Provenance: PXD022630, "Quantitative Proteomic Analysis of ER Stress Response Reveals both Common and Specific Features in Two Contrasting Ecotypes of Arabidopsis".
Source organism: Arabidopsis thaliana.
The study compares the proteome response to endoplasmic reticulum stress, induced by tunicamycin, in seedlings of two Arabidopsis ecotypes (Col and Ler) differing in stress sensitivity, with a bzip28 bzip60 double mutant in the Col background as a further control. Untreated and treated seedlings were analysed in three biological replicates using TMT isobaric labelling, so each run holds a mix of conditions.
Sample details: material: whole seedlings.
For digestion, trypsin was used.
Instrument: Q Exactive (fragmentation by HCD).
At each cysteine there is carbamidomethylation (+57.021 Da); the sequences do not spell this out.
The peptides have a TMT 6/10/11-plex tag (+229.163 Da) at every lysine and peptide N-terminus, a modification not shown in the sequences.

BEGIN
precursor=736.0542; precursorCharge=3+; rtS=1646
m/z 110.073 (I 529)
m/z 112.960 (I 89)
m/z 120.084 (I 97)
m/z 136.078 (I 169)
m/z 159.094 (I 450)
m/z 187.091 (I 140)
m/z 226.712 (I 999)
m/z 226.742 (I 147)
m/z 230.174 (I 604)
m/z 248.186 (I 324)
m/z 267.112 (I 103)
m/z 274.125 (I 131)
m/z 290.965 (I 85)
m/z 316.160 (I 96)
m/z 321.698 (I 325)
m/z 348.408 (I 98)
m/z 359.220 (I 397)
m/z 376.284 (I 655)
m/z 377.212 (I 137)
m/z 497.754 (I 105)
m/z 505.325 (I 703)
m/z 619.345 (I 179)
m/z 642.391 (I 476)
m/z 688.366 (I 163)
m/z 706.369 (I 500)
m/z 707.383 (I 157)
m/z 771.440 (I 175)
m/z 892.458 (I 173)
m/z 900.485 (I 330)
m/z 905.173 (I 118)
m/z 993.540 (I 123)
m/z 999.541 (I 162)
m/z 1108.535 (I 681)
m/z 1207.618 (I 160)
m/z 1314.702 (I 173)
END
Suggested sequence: EPYSWTDVVEEHEK, almost certain
Modifications: only the fixed ones | Calculated mass: 2205.0996 Da | Mass error: +18.7 ppm | Bonds covered: 11 of 13 | Protein match: Prolyl endopeptidase (AXX17_At1g70590, A0A178WB94) | Taxon: Arabidopsis thaliana | Residues whose order the peaks leave open: P2-Y3, T6-D7
Assignments:
ion	m/z
immonium H	110.073
immonium Y	136.078
immonium W	159.094
tag ion	230.174
int. EH	267.112
int. SW	274.125
int. TDV	316.160
y(3)²⁺	321.698
b(1)	359.220
y(1)	376.284
y(4)-H2O²⁺	377.212
y(2)	505.325
b(3)	619.345
y(3)	642.391
b(4)-H2O	688.366
b(4)	706.369
b(4) 13C	707.383
y(4)	771.440
b(5)	892.458
y(5)	900.485
y(6)	999.541
b(7)	1108.535
b(8)	1207.618
y(9)	1314.702